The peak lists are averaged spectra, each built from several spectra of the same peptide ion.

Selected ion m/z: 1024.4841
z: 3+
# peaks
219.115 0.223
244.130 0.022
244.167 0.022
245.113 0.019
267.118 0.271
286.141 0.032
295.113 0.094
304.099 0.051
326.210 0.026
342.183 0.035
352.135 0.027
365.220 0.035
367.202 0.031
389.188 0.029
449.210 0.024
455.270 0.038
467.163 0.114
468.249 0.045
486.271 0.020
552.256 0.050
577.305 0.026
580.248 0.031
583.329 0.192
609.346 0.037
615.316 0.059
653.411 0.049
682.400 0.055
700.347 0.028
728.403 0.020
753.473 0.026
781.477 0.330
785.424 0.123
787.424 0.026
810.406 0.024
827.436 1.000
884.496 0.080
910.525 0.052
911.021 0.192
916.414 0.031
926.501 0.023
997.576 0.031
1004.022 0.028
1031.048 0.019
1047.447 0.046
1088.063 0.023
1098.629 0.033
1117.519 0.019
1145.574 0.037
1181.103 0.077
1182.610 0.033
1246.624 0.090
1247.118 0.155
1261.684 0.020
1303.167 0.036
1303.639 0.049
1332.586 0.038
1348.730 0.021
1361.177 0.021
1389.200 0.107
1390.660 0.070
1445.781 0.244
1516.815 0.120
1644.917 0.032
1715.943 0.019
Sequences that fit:
  YMGDIMADDENTAKAPSYTLVGLFTGYK, probability 99%
Formula: C137H207N31O45S2
Calculated monoisotopic mass: 3070.4304 Da
Explained intensity: 40%
Backbone bonds with an ion: 21 of 27
Fragment matches:
ion	m/z
y3	367.202
y4	468.249
y5	615.316
y6	728.403
y7	785.424
y8	884.496
y9	997.576
y10	1098.629
y11	1261.684
y12	1348.730
y13	1445.781
y14	1516.815
y15	1644.917
y16	1715.943
y20++	1088.063
y21++	1145.574
y22++	1181.103
y23++	1246.624
y24++	1303.167
b2	295.113
b3	352.135
b4	467.163
b5	580.248
a2	267.118
a5	552.256
GDI internal	286.141
MGD internal	304.099
PSYT internal	449.210
y23++ isotope	1247.118

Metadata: The sample comes from Escherichia coli. Fragmentation used: HCD.